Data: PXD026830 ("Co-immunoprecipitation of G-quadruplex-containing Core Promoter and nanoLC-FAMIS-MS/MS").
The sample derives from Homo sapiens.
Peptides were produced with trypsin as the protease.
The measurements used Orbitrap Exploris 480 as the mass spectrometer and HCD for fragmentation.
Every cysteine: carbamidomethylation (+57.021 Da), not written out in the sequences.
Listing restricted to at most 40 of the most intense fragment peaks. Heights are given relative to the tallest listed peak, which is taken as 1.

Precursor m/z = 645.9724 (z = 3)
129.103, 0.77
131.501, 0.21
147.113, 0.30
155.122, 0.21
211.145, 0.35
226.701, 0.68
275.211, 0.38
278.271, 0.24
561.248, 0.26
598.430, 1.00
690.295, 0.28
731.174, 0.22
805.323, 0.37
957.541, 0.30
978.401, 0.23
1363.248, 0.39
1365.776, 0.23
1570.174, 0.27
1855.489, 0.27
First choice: KESESEDSSDDEPLIKK (90%)
Calculated mass: 1934.8957 Da; Error: -0.1 ppm; Matched intensity: 53%; Protein: Protein DEK (DEK, P35659); Protein positions: 299-315; Organism: Homo sapiens; Stretches of unproven order: K1-S5, S8-E12, P13-I15
Assignments: y1-18 = 129.10 | y1 = 147.11 | PL internal = 211.15 | y2 = 275.21 | b5 = 561.25 | y5 = 598.43 | b6 = 690.30 | b7 = 805.32